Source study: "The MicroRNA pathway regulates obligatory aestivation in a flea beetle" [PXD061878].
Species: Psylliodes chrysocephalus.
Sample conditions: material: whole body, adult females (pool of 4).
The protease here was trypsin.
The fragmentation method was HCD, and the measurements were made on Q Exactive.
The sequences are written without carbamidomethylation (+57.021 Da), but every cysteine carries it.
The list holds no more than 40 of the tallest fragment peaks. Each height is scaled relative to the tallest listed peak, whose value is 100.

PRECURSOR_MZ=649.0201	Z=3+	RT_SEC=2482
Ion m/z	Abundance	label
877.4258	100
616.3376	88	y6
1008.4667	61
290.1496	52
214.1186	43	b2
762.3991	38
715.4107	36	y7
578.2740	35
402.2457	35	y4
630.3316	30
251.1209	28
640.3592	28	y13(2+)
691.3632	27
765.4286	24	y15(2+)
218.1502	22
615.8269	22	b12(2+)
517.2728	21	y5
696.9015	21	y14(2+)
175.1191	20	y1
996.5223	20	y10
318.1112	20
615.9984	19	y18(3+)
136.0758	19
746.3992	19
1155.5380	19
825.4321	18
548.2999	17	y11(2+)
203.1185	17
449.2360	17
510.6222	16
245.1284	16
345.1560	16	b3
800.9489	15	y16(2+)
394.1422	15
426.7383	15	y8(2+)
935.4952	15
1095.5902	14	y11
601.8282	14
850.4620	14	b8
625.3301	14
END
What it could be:
1. VNMAHLAIVGSHVVN[+0.9840]GVAR: 99%
Formula: C84H141N27O24S | Precursor mass error: +1.1 ppm | Matched intensity: 43% | Bonds covered: 14 of 18 | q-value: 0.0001 | Precursor neutral mass: 1944.038 Da